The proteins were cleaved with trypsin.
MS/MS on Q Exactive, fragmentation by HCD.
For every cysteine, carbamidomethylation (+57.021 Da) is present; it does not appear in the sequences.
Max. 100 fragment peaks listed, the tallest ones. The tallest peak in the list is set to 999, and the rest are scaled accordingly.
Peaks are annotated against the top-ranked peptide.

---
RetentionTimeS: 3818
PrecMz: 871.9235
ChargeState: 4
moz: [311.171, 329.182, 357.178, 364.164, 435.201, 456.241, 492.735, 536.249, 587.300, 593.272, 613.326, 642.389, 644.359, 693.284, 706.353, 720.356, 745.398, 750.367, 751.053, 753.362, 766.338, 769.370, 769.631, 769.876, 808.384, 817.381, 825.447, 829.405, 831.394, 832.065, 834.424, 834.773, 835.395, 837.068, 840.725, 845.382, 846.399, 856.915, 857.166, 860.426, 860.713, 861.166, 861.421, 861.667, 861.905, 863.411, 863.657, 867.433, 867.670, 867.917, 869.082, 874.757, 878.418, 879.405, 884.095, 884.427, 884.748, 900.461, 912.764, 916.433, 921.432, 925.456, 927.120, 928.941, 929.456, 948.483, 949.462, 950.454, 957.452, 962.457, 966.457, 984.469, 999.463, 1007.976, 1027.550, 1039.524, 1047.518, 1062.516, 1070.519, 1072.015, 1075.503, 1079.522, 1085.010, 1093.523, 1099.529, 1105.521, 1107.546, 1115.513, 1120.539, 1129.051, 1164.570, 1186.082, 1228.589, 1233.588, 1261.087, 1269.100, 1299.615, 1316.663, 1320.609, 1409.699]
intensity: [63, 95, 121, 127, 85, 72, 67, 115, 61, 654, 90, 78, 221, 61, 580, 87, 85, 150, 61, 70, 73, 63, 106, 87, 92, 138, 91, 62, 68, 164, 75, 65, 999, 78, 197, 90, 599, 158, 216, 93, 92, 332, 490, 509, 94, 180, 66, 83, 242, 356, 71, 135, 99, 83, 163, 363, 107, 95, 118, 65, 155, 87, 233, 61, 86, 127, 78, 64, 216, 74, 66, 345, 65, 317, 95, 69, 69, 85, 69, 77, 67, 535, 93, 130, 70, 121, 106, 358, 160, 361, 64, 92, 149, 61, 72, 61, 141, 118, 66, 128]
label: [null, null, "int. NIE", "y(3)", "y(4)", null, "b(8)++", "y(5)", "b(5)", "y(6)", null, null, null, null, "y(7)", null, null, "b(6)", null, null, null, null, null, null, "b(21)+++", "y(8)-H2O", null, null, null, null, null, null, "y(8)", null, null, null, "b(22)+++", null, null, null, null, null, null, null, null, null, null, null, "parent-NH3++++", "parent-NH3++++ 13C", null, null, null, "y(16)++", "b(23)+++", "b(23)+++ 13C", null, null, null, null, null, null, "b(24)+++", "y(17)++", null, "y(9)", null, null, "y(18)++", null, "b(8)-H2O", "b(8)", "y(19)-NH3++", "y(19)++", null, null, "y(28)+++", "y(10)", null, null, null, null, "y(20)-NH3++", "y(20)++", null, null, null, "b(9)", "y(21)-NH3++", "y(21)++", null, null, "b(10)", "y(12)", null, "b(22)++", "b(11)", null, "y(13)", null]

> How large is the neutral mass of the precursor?
Neutral mass = 4 × (m/z − 1.00728) = 3483.665 Da.

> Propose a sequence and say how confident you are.
KSEIEYYAMLAK[Carbamyl]TGVHHYSGNNIELGTACGK (0.90)

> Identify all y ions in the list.
y3, y4, y5, y6, y7, y8, y9, y10, y12, y13, y16, y17, y18, y19, y20, y21 and y28.

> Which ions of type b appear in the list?
b5, b6, b8, b9, b10, b11, b21, b22, b23 and b24.

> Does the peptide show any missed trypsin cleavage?
Cleavage did not occur after K1; the total is 1.

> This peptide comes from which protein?
Large ribosomal subunit protein eL30 (RPL30, P62888), residues 57 to 87.